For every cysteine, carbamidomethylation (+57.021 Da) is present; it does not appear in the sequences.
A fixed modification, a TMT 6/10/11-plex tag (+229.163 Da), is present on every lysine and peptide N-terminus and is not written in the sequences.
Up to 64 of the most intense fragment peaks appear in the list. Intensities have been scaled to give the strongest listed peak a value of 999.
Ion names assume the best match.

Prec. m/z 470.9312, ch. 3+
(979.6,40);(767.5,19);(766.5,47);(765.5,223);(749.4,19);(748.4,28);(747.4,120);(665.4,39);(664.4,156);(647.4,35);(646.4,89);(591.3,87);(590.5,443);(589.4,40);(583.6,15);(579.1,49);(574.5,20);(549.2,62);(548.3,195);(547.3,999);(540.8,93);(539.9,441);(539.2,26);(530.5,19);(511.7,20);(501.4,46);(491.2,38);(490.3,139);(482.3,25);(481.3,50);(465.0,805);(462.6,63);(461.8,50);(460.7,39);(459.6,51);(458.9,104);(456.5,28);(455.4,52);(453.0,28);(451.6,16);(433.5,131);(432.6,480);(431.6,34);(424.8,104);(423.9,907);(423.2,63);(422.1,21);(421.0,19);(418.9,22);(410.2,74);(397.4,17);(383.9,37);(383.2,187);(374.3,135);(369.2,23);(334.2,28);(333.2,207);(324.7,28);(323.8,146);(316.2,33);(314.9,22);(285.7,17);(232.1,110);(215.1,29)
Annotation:
| m/z | ion |
|---|---|
| 232.1 | y2 |
| 333.2 | y3 |
| 547.3 | y5 |
| 646.4 | y6 |
| 323.8 | y6++ |
| 747.4 | y7 |
| 501.4 | b3 |
| 664.4 | b4 |
| 765.5 | b5 |
| 383.2 | b5++ |
| 432.6 | b6++ |
| 979.6 | b7 |
| 490.3 | b7++ |
| 539.9 | b8++ |
| 590.5 | b9++ |
| 215.1 | y2-NH3 |
| 316.2 | y3-NH3 |
| 423.9 | b6-H2O++ |
| 481.3 | b7-H2O++ |
| 374.3 | y7++ or b5-H2O++ |
| 465.0 | prec-H2O+++ |
| 548.3 | y5 isotope |
| 647.4 | y6 isotope |
| 665.4 | b4 isotope |
| 748.4 | y7 isotope |
| 766.5 | b5 isotope |
Assignment: VTAYTVDVTGR
ID confidence: secure
Not ruled out: none
PTMs: only the fixed ones | Elemental formula: C59[13C]4H104N15[15N]O20 | Calculated monoisotopic mass: 1409.7717 Da | Share of listed intensity explained: 79% | Bond coverage: 7 of 10 | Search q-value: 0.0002 | Protein: Neuroblast differentiation-associated protein AHNAK (AHNAK, Q09666) | Location: 157-167 | Taxon: Homo sapiens | Measured neutral mass: 1409.772 Da | Stretches of unproven order: V1-A3, G10-R11

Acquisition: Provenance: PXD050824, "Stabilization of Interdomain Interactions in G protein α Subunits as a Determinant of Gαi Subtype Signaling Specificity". Species of origin: Homo sapiens. Proteolytic enzyme: trypsin. Acquisition details: instrument Orbitrap Fusion, fragmentation CID. Expect fragment mass errors of up to 0.5 m/z.